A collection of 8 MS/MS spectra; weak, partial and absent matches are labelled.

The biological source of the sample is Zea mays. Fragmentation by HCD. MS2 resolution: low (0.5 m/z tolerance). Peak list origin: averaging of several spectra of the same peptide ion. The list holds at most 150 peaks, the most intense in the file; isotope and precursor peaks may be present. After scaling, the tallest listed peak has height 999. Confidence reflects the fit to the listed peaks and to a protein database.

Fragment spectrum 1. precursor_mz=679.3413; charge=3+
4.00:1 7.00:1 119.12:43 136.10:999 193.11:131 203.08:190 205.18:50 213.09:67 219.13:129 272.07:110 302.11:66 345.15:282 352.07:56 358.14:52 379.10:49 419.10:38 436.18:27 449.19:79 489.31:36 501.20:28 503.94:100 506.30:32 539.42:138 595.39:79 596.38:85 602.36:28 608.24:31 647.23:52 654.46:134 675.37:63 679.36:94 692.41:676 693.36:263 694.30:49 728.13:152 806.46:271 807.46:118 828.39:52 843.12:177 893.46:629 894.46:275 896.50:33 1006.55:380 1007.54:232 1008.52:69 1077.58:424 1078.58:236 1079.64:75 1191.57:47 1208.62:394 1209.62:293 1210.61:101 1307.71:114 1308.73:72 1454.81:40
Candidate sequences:
  YGMTEFVMALSNPLHGIR, confident
Bonds covered: 11 of 17
Residues the ladder does not order: Y1-M3, T4-E5, L14-H15, G16-R18
Fragment ions: {"136.10": "immonium Y", "193.11": "a2", "203.08": "b2-H2O", "345.15": "y3", "352.07": "b3", "503.94": "y9(2+)", "539.42": "y10(2+)", "595.39": "y5", "654.46": "y12(2+)", "675.37": "y6-NH3", "692.41": "y6", "693.36": "y6 iso1", "728.13": "y13(2+)", "806.46": "y7", "807.46": "y7 iso1", "828.39": "b7", "843.12": "y15(2+)", "893.46": "y8", "894.46": "y8 iso1", "1006.55": "y9", "1007.54": "y9 iso1", "1077.58": "y10", "1078.58": "y10 iso1", "1191.57": "y11-NH3", "1208.62": "y11", "1209.62": "y11 iso1", "1307.71": "y12", "1308.73": "y12 iso1", "1454.81": "y13"}

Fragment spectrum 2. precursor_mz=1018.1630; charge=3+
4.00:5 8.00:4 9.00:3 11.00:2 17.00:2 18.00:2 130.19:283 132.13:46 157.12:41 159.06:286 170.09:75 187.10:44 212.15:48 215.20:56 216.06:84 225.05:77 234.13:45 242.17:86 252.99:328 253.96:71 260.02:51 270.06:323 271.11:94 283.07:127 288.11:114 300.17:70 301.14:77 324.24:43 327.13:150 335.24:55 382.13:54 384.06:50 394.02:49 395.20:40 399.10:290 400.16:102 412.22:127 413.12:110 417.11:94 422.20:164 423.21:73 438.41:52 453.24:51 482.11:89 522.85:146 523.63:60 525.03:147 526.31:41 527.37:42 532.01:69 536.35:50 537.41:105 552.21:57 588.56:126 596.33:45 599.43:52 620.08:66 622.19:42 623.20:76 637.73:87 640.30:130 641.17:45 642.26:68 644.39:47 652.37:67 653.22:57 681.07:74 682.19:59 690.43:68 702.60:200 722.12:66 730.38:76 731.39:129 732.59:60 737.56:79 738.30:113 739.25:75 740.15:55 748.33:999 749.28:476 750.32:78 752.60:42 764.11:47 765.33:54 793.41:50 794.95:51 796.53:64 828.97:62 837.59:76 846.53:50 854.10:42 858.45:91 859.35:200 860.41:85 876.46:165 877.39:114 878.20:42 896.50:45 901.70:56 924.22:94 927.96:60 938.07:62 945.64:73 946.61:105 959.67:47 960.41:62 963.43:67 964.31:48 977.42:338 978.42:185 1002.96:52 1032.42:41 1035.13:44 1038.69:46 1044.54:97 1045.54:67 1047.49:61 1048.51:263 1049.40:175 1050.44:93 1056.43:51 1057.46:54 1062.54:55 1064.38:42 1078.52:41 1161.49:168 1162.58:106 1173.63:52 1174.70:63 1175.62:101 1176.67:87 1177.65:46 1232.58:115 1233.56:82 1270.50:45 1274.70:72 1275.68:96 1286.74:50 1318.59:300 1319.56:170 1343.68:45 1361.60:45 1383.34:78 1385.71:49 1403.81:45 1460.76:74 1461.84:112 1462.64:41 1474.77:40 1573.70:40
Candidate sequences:
  WTEPGQ[+0.9840]EIDVHSVIVEALATQPNDSTSK, probable
  WTEPGQEIDVHSVIVEALATQPN[+0.9840]DSTSK, unlikely
Bonds covered: 15 of 27
Residues the ladder does not order: W1-T2, P4-D9, V10-V13, P22-D24, S27-K28
Fragment ions for the first candidate: {"159.06": "immonium W", "216.06": "y2-H2O", "234.13": "y2", "270.06": "b2-H2O", "288.11": "b2", "335.24": "y3", "399.10": "b3-H2O", "400.16": "b3-H2O iso1", "417.11": "b3", "422.20": "y4", "748.33": "y7", "749.28": "y7 iso1", "846.53": "b15(2+)", "858.45": "y8-H2O", "859.35": "y8-NH3", "860.41": "y8-NH3 iso1", "876.46": "y8", "877.39": "y8 iso1", "946.61": "b17(2+)", "960.41": "y9-NH3", "977.42": "y9", "978.42": "y9 iso1", "1002.96": "b18(2+)", "1038.69": "b19(2+)", "1048.51": "y10", "1049.40": "y10 iso1", "1057.46": "b9", "1161.49": "y11", "1162.58": "y11 iso1", "1232.58": "y12", "1233.56": "y12 iso1", "1318.59": "y25(2+)", "1361.60": "y13", "1383.34": "y26(2+)", "1460.76": "y14", "1573.70": "y15"}

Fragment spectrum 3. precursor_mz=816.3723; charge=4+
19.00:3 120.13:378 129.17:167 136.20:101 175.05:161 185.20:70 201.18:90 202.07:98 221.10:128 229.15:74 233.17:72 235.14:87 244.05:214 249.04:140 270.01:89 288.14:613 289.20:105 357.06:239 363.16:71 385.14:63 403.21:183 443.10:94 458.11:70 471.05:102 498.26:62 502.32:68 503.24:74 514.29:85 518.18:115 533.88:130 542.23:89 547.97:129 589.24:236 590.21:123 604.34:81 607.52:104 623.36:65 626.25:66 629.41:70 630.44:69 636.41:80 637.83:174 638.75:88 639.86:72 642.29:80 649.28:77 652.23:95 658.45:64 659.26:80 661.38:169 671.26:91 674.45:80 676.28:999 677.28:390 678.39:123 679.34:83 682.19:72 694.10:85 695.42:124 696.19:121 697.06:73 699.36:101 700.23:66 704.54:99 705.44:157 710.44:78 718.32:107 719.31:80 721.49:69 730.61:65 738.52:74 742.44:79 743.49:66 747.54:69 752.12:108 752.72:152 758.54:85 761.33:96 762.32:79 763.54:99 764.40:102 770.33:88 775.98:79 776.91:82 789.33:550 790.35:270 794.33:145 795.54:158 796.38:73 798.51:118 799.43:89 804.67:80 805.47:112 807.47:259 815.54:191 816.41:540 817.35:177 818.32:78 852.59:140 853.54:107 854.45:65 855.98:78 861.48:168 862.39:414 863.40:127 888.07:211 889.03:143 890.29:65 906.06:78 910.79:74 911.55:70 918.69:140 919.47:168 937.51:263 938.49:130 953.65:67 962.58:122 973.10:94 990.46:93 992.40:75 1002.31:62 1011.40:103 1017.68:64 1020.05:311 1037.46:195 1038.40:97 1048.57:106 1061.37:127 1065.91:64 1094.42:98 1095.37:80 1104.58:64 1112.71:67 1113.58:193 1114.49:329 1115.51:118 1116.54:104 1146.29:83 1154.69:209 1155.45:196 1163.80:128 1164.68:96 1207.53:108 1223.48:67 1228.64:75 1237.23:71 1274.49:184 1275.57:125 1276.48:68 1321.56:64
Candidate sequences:
  VYAHAHDYHINSISN[+0.9840]NSDGETFISADDLR, likely
  VYAHAHDYHIN[+0.9840]SISNNSDGETFISADDLR, unlikely
  VYAHAHDYHINSISNN[+0.9840]SDGETFISADDLR, unlikely
Fragment ions for the first candidate: {"120.13": "immonium F", "175.05": "y1", "202.07": "y3(2+)", "235.14": "a2", "288.14": "y2", "385.14": "y3-H2O", "403.21": "y3", "518.18": "y4", "542.23": "b5", "589.24": "y5", "590.21": "y5 iso1", "604.34": "b10(2+)", "659.26": "y6-NH3", "676.28": "y6", "677.28": "y6 iso1", "761.33": "b13(2+) or y14-H2O(2+)", "770.33": "y14(2+)", "789.33": "y7", "790.35": "y7 iso1", "794.33": "b7", "862.39": "b15(2+)", "1037.46": "y9", "1038.40": "y9 iso1", "1094.42": "b9", "1095.37": "b9 iso1", "1113.58": "b20(2+)", "1207.53": "b10", "1223.48": "y11"}

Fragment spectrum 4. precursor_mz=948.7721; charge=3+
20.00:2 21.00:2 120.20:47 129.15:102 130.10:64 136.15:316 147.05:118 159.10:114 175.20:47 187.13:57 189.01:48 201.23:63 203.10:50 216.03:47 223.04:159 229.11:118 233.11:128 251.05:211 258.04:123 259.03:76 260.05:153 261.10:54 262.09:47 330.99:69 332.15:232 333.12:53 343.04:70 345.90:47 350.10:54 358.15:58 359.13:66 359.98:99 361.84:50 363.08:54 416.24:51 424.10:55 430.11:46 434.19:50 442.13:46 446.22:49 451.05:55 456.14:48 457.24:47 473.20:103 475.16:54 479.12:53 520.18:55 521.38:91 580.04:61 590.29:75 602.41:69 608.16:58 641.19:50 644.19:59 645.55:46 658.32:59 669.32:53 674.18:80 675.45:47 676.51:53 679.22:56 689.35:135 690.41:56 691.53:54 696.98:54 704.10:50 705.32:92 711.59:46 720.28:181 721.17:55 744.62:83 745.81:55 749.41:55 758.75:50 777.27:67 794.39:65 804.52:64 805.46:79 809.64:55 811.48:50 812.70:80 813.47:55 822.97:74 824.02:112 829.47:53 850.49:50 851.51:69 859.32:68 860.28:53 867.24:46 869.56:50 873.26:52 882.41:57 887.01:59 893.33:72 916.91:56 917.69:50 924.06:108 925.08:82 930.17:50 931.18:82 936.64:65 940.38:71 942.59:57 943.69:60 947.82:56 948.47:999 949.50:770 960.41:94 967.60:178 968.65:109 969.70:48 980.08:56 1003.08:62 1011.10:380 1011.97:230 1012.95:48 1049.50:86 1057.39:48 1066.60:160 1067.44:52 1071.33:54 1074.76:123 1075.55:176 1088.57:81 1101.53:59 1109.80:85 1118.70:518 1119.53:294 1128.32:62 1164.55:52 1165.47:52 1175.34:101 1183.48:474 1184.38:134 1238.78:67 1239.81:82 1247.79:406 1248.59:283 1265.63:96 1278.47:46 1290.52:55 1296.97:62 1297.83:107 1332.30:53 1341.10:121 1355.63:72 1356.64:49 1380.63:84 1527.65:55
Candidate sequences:
  YSVEESQ[+0.9840]SSSDRPTSDQTGISENVLK, confident
Bonds covered: 18 of 25
Residues the ladder does not order: Y1-S2, S10-D11, R12-T14, S15-D16, G19-I20, S21-E22
Fragment ions: {"136.15": "immonium Y", "147.05": "y1", "223.04": "a2", "251.05": "b2", "260.05": "y2", "332.15": "b3-H2O", "350.10": "b3", "359.13": "y3", "473.20": "y4", "479.12": "b4", "608.16": "b5", "689.35": "y6", "690.41": "y6 iso1", "822.97": "y15(2+)", "859.32": "y8", "893.33": "b8-H2O", "924.06": "y17(2+)", "960.41": "y9", "967.60": "y18(2+)", "1011.10": "y19(2+)", "1066.60": "y20-H2O(2+)", "1075.55": "y20(2+)", "1088.57": "y10", "1118.70": "y21(2+)", "1183.48": "y22(2+)", "1247.79": "y23(2+)", "1290.52": "y12", "1297.83": "y24(2+)"}

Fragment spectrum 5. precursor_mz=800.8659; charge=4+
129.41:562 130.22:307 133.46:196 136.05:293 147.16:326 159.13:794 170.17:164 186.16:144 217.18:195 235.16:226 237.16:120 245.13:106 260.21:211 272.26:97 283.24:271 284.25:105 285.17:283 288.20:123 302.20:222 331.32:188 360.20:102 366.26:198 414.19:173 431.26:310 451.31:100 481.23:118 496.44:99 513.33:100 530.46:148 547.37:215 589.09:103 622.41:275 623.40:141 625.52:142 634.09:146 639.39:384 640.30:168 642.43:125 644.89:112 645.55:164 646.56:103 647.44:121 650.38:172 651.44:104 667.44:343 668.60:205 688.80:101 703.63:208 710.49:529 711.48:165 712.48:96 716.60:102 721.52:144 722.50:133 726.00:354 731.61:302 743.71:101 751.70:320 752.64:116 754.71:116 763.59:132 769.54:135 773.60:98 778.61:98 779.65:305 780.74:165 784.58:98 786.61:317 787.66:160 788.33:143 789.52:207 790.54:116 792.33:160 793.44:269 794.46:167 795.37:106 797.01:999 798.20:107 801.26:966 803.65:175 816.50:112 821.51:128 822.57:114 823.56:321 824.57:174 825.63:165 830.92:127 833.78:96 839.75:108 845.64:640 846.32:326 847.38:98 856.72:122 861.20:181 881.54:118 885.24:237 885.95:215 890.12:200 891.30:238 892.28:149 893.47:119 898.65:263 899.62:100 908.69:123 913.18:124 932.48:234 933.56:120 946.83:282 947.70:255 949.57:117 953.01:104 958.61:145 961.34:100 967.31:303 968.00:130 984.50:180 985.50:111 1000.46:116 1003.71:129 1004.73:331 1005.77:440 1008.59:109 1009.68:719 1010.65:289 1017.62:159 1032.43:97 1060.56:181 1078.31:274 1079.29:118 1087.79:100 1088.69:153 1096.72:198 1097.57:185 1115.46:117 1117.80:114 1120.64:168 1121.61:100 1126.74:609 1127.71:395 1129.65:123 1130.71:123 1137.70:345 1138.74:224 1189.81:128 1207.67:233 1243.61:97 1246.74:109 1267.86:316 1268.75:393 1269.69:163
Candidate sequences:
  WDEVHPGKPFDGDDAEHMQWIYSEALK, confident
Bonds covered: 20 of 26
Residues the ladder does not order: V4-H5, P6-G7, D11-D13, A15-E16, S23-E24
Fragment ions: {"147.16": "y1", "159.13": "immonium W", "260.21": "y2", "302.20": "b2", "331.32": "y3", "431.26": "b3", "547.37": "y5", "667.44": "b5", "710.49": "y6", "711.48": "y6 iso1", "731.61": "b19(3+)", "751.70": "y19(3+)", "803.65": "y13(2+)", "821.51": "b7", "823.56": "y7", "824.57": "y7 iso1", "845.64": "y22(3+)", "861.20": "y14(2+)", "898.65": "b16(2+)", "932.48": "b8-NH3", "933.56": "b8-NH3 iso1", "949.57": "b8", "967.31": "b17(2+) or y25(3+)", "1004.73": "y17(2+)", "1005.77": "y26(3+)", "1009.68": "y8", "1010.65": "y8 iso1", "1078.31": "y18(2+)", "1096.72": "b19(2+)", "1120.64": "y9-NH3", "1121.61": "y9-NH3 iso1", "1126.74": "y19(2+)", "1137.70": "y9", "1138.74": "y9 iso1", "1189.81": "b20(2+)", "1267.86": "y22(2+)", "1268.75": "y10", "1269.69": "y10 iso1"}

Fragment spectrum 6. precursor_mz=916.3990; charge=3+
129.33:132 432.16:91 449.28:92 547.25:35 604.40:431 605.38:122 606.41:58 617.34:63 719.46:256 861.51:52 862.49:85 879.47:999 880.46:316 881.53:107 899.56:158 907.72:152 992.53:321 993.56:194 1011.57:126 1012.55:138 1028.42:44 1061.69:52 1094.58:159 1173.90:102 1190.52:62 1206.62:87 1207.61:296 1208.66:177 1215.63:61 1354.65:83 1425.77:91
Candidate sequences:
  YGVENVNDHFM[+15.9949]AFNTIC[+57.0215]DATQER, confident
Bonds covered: 11 of 22
Residues the ladder does not order: Y1-E4, N5-H9, F10-M11, A19-T20, Q21-R23
Fragment ions: {"432.16": "y3", "449.28": "b4", "547.25": "y9(2+)", "604.40": "y5", "605.38": "y5 iso1", "719.46": "y6", "861.51": "y7-H2O", "862.49": "y7-NH3 or y22(3+)", "879.47": "y7", "880.46": "y7 iso1", "992.53": "y8", "993.56": "y8 iso1", "1011.57": "b9-NH3", "1028.42": "b9", "1190.52": "y10-NH3", "1207.61": "y10", "1208.66": "y10 iso1", "1354.65": "y11", "1425.77": "y12"}

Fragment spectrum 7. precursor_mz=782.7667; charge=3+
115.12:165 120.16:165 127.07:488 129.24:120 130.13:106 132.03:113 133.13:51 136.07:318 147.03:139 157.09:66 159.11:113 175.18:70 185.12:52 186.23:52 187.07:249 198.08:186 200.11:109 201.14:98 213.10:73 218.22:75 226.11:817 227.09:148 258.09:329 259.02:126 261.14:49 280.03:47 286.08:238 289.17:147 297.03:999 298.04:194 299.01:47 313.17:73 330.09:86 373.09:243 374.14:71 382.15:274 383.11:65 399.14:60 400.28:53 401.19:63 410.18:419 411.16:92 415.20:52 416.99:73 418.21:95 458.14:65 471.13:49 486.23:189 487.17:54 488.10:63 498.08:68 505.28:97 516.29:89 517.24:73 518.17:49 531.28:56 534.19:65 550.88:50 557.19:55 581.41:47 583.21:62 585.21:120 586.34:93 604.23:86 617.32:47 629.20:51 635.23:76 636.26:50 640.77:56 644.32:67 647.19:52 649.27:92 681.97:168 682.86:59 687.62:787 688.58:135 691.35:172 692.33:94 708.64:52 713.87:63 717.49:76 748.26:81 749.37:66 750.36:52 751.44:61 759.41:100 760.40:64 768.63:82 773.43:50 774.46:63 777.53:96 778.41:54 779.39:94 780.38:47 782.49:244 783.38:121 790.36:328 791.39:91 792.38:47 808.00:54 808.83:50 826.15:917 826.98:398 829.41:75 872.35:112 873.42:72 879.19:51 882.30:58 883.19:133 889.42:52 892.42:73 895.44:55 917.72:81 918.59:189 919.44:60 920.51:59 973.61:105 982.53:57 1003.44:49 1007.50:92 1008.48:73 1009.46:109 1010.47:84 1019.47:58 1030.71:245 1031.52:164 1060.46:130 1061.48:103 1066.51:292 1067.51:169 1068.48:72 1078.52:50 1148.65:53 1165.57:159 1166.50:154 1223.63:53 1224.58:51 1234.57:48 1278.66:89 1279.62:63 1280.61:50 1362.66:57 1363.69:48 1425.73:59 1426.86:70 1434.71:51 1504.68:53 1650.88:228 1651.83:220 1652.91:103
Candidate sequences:
  VWPQAIPQ[+0.9840]FLVGHLDLLEAAK, likely
  VWPQ[+0.9840]AIPQFLVGHLDLLEAAK, unlikely
Fragment ions for the first candidate: {"120.16": "immonium F", "147.03": "y1", "159.11": "immonium W", "200.11": "y2-H2O", "218.22": "y2", "258.09": "a2", "286.08": "b2", "289.17": "y3", "401.19": "y4-NH3", "418.21": "y4", "505.28": "y9(2+)", "531.28": "y5", "644.32": "y6", "687.62": "y19(3+)", "759.41": "y7", "760.40": "y7 iso1", "774.46": "b7-H2O", "826.15": "y15(2+)", "872.35": "y8", "873.42": "y8 iso1", "883.19": "y16(2+)", "918.59": "y17(2+)", "973.61": "y18-H2O(2+)", "982.53": "y18(2+)", "1009.46": "y9", "1010.47": "y9 iso1", "1066.51": "y10", "1067.51": "y10 iso1", "1165.57": "y11", "1278.66": "y12", "1279.62": "y12 iso1", "1425.73": "y13"}

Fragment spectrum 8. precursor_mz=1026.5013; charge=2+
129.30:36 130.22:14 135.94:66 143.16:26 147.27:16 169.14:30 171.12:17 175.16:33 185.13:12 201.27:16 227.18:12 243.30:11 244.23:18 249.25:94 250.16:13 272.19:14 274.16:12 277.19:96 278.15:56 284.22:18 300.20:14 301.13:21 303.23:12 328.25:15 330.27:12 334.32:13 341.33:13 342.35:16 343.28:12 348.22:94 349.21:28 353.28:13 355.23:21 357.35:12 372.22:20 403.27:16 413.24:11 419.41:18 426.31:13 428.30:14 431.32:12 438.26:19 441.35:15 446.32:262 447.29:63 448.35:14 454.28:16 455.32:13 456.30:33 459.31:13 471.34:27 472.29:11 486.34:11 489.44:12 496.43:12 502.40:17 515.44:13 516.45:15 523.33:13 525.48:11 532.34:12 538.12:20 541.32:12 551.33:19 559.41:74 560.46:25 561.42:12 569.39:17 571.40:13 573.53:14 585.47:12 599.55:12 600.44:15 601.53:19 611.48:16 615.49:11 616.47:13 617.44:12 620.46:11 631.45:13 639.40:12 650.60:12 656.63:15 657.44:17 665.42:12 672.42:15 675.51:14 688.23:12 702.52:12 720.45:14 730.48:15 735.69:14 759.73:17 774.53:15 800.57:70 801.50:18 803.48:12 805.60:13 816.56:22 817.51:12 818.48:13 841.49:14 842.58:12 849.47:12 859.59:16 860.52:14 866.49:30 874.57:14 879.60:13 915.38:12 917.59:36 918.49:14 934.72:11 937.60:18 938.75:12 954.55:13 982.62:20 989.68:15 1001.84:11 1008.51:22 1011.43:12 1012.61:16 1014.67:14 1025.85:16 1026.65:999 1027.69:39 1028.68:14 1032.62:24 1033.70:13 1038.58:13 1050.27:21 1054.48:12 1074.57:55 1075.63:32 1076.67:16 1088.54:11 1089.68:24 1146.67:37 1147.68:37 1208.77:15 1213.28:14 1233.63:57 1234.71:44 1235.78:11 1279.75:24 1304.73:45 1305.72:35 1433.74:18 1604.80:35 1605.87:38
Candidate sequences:
  YIAVGN[+0.9840]EASGGDTGSILPAMK, confident
Bonds covered: 16 of 20
Residues the ladder does not order: Y1-I2, G5-N6, G14-S15, A19-M20
Fragment ions: {"147.27": "y1", "249.25": "a2", "277.19": "b2", "330.27": "b3-H2O", "348.22": "b3", "349.21": "y3", "419.41": "a4", "428.30": "y4-H2O", "446.32": "y4", "447.29": "b4", "448.35": "b4 iso1", "486.34": "b5-H2O", "559.41": "y5", "560.46": "y5 iso1", "672.42": "y6", "720.45": "a7", "730.48": "b7-H2O", "816.56": "y8", "817.51": "y8 iso1", "917.59": "y9", "918.49": "y9 iso1", "1014.67": "y10-H2O", "1032.62": "y10", "1033.70": "y10 iso1", "1089.68": "y11", "1146.67": "y12", "1233.63": "y13", "1234.71": "y13 iso1", "1304.73": "y14", "1305.72": "y14 iso1", "1433.74": "y15", "1605.87": "y17"}